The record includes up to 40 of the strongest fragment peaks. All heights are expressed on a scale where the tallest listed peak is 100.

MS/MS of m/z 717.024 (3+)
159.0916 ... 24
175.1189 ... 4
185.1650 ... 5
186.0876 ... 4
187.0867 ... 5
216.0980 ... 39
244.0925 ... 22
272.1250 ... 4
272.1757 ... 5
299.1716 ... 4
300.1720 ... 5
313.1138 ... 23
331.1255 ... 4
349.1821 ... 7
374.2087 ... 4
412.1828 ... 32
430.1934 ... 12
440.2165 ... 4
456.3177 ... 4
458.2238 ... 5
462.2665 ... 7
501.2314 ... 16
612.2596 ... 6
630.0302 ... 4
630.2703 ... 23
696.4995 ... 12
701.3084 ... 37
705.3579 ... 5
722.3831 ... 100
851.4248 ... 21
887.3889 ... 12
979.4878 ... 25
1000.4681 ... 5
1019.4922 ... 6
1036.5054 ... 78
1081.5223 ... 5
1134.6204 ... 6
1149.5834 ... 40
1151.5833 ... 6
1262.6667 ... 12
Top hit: (cam)-DASVAEAWLLGQEPYLSSR - moderate, 65%; D(cam)ASVAEAWLLGQEPYLSSR - very low, 5%; anything else - very low, 30%
Measured neutral mass: 2148.050 Da
Annotation (first sequence):
159.0916 ... 24 imm W
175.1189 ... 4 y1
185.1650 ... 5 ?
186.0876 ... 4 internal-GQ
187.0867 ... 5 ?
216.0980 ... 39 a2
244.0925 ... 22 b2
272.1250 ... 4 internal-AEA
272.1757 ... 5 internal-WL-CO
299.1716 ... 4 internal-LGQ
300.1720 ... 5 internal-WL
313.1138 ... 23 b3-H2O
331.1255 ... 4 b3
349.1821 ... 7 y3
374.2087 ... 4 internal-PYL
412.1828 ... 32 b4-H2O
430.1934 ... 12 b4
440.2165 ... 4 ?
456.3177 ... 4 ?
458.2238 ... 5 ?
462.2665 ... 7 y4
501.2314 ... 16 b5
612.2596 ... 6 b6-H2O
630.0302 ... 4 ?
630.2703 ... 23 b6
696.4995 ... 12 ?
701.3084 ... 37 b7
705.3579 ... 5 y6-NH3
722.3831 ... 100 y6
851.4248 ... 21 y7
887.3889 ... 12 b8
979.4878 ... 25 y8
1000.4681 ... 5 b9
1019.4922 ... 6 ?
1036.5054 ... 78 y9
1081.5223 ... 5 ?
1134.6204 ... 6 ?
1149.5834 ... 40 y10
1151.5833 ... 6 ?
1262.6667 ... 12 y11

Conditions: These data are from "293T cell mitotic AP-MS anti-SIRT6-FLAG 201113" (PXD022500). The sample under study is from Homo sapiens. Experimental condition: strain: HEK293T; material: cells; treatment: paclitaxel (mitotic arrest); time: mitosis; medium: DMEM with 10% fetal bovine serum; extract: anti-FLAG immunoprecipitation, in-gel digest. Digestion: trypsin. Which instrument and fragmentation? Q Exactive HF and HCD.